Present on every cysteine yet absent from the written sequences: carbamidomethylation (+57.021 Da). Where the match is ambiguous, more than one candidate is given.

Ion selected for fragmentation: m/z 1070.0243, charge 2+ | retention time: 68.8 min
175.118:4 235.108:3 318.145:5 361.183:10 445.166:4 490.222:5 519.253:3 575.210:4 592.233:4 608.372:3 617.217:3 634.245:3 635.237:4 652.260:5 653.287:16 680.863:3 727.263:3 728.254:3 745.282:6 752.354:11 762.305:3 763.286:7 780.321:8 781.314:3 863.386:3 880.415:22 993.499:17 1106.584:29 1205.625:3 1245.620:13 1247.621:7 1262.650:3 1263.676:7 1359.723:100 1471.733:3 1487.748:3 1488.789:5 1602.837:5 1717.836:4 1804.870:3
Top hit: STFSDNQPGVLIQVYEGER [confident]
Formula: C93H143N25O33
Calculated mass: 2138.0280 Da
Intensity explained: 75%
Bond coverage: 10 of 18
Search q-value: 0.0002
From protein: Heat shock protein 70 (SMACR_08900, A0A8S8ZGZ7)
Species: Sordaria macrospora
Precursor neutral mass: 2138.034 Da
Peptide ends: one end was not made by the enzyme
Order not fixed by the main ion series: S1-N6, P8-V10, G17-E18
Interpreted peaks:
y1	175.118
int FS	235.108
b3-H2O	318.145
y3	361.183
int SDNQ	445.166
y4	490.222
int PGVLIQ	608.372
b6-H2O	634.245
b6-NH3	635.237
b6	652.260
y5	653.287
y6	752.354
b7-H2O	762.305
b7-NH3	763.286
b7	780.321
y7-NH3	863.386
y7	880.415
y8	993.499
y9	1106.584
y12	1359.723

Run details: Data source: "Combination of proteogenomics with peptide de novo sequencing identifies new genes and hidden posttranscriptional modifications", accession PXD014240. The sample originates from Sordaria macrospora. Conditions of this sample: strain: R19027 (wild type); genotype: wild type; genome: PRJNA391581; material: mycelium; time: 7 days; medium: BMM liquid medium; method: trypsin digestion, pH 8. For digestion, trypsin was used.